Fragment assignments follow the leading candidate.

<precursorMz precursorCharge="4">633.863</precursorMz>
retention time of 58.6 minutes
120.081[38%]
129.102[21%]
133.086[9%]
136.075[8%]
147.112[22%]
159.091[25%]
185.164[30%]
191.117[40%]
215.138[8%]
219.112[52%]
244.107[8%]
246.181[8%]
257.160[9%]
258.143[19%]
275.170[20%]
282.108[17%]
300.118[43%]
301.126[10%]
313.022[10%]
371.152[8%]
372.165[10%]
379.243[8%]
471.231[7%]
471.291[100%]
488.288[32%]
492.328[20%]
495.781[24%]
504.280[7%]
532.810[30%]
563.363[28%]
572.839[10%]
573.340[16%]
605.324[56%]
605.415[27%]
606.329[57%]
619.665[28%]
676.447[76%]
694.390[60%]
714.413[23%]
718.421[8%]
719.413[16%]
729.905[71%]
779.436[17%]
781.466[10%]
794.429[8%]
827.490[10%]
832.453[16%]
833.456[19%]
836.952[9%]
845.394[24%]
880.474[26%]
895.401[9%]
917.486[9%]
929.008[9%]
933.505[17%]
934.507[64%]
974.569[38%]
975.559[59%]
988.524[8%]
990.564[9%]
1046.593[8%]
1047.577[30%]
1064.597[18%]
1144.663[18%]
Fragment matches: y_1+ at 147.112 | y_2+ at 275.170 | y_4+ at 471.291 | y_6+ at 714.413 | y_7+ at 827.490 | y_8+ at 974.569 | y_10+ at 1144.663 | y_10++ at 572.839 | y_12++ at 694.390 | y_13++ at 729.905 | y_14++ at 779.436 | y_15++ at 836.952 | y_16++ at 880.474 | y_17++ at 929.008 | y_17+++ at 619.665 | b_3+ at 379.243 | b_4+ at 492.328 | b_5+ at 605.415 | b_6+ at 676.447 | b_9+ at 975.559 | b_9++ at 488.288 | b_11++ at 573.340 | y_1-H2O+ at 129.102 | y_2-H2O+ at 257.160 | y_2-NH3+ at 258.143 | internal-GW at 244.107 | internal-PSD-H2O at 282.108 | internal-PSD at 300.118 | internal-GWG at 301.126 | internal-APSD at 371.152 | internal-AGWG at 372.165 | internal-FIKD at 504.280 | immonium F at 120.081 | immonium W at 159.091
Proposed sequence: KHLLLAPSDVAGWGIFIKDPVQK (confidence 99%)
Matched intensity: 59%; Bonds covered: 16 of 22; Taxon: Homo sapiens

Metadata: Species: Homo sapiens. Protein digestion was performed with trypsin. How were the ions fragmented? By HCD.